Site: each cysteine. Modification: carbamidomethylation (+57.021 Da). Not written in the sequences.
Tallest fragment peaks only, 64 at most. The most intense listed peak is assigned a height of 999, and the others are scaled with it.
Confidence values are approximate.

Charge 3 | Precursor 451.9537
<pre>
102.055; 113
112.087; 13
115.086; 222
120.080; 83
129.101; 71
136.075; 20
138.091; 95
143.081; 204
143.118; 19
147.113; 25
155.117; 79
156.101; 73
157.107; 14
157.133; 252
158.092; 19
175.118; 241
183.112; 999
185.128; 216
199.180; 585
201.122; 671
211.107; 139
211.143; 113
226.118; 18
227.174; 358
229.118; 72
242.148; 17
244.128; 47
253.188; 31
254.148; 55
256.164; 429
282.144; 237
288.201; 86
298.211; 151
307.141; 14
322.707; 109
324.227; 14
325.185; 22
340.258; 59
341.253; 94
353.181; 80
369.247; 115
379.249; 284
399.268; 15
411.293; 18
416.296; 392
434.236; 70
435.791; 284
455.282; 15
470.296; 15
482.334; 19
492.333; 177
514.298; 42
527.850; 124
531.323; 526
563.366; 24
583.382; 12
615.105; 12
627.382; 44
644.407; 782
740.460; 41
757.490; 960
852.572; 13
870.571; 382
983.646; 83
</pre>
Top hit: EVAALLLIDKLR
ID confidence: 99%
Modified residues: none
Chemical formula: C62H112N16O17
Calculated mass: 1352.8391 Da
Precursor mass error: +0.1 ppm
Share of listed intensity explained: 81%
Backbone bonds with an ion: 10 of 11
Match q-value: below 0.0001
Organism: Phaeodactylum tricornutum
Measured neutral mass: 1352.839 Da
Peak annotations: {"a1": 102.055, "imm(R-17)": 112.087, "internal AA-28": 115.086, "internal AA": 143.081, "y1-18": 157.107, "internal AL-28": 157.133, "y1-17": 158.092, "y1": 175.118, "internal AL": 185.128, "internal LL-28": 199.180, "a2": 201.122, "b2-18": 211.107, "internal LL": 227.174, "b2": 229.118, "internal VAA": 242.148, "internal DK": 244.128, "internal AAL": 256.164, "b3-18": 282.144, "y2": 288.201, "internal ALL": 298.211, "y5^2": 322.707, "internal LLL": 340.258, "b4-18": 353.181, "internal AALL": 369.247, "y6^2": 379.249, "y3-17": 399.268, "internal ALLL": 411.293, "y3": 416.296, "y7^2": 435.791, "internal LLID": 455.282, "internal LIDK": 470.296, "y8^2": 492.333, "y4-17": 514.298, "y9^2": 527.850, "y4": 531.323, "y10^2": 563.366, "y5-17": 627.382, "y5": 644.407, "y6-17": 740.460, "y6": 757.490, "y7": 870.571}

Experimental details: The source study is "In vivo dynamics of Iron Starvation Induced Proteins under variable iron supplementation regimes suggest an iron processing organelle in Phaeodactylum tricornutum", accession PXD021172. Organism(s): Phaeodactylum tricornutum. Sample details: material: cells. Digestion: trypsin. Acquisition instrument: Q Exactive Plus.